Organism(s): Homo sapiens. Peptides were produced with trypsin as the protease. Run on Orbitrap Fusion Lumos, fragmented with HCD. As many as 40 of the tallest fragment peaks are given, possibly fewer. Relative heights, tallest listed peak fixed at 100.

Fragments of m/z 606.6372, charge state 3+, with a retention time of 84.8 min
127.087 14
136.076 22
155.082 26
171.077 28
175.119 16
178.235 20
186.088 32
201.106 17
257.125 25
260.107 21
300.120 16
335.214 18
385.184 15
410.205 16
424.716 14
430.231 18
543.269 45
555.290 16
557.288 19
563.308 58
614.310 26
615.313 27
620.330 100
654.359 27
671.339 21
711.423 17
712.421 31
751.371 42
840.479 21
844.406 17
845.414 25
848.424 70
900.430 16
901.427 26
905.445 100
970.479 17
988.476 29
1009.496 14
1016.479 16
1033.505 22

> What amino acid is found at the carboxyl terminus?
Arginine (R).

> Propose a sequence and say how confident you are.
  AGGAQLGVMQGPMGPMGPR(+6) 0.99

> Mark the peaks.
[(335.214, "y3 +GPR(+6)"), (563.308, "y5 +PM"), (620.330, "y6 +G"), (751.371, "y7 +M"), (848.424, "y8 +P"), (424.716, "y8²⁺"), (905.445, "y9 +G"), (1033.505, "y10 +Q"), (845.414, "y17²⁺"), (186.088, "b3 +AGG"), (257.125, "b4 +A"), (385.184, "b5 +Q"), (555.290, "b7 +LG"), (654.359, "b8 +V"), (970.479, "b11 +MQG"), (1016.479, "y10-NH3"), (127.087, "int(GP-CO)"), (155.082, "int(GP)"), (260.107, "int(MQ)")]